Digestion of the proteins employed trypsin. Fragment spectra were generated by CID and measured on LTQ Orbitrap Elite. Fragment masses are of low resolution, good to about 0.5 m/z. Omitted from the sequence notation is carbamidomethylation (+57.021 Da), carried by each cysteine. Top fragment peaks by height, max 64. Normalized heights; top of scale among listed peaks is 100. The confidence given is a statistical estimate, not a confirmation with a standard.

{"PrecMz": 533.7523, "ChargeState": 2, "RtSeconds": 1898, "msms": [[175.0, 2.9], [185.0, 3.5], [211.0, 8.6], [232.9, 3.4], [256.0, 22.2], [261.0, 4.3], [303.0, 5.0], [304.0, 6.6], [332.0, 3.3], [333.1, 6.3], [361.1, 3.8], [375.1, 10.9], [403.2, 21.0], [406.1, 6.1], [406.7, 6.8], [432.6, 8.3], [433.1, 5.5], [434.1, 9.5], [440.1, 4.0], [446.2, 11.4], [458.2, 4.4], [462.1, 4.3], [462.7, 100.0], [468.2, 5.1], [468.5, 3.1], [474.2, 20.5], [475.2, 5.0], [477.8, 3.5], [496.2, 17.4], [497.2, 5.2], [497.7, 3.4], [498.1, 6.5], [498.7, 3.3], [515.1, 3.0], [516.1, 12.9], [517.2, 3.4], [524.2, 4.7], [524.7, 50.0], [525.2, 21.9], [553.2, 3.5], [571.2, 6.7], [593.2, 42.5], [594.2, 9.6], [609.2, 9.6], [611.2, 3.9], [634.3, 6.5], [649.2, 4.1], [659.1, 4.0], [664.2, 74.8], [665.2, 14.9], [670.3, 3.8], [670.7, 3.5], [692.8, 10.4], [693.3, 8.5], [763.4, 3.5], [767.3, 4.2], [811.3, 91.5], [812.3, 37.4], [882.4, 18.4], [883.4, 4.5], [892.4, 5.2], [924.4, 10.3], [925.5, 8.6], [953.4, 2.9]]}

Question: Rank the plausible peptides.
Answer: AAIFACEER (almost certain, 99%)

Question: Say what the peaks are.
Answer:
  175.0 y1 +R
  304.0 y2 +E
  433.1 y3 +E
  593.2 y4 +C
  664.2 y5 +A
  811.3 y6 +F
  406.1 y6^2
  924.4 y7 +I
  462.7 y7^2
  256.0 b3 +AAI
  403.2 b4 +F
  474.2 b5 +A
  634.3 b6 +C
  763.4 b7 +E
  892.4 b8 +E
  375.1 a4
  446.2 a5
  524.7 prec-18^2
  475.2 b5+i
  594.2 y4+i
  665.2 y5+i
  812.3 y6+i

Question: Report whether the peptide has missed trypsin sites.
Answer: The peptide contains none.

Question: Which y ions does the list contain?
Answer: y1, y2, y3, y4, y5, y6 and y7.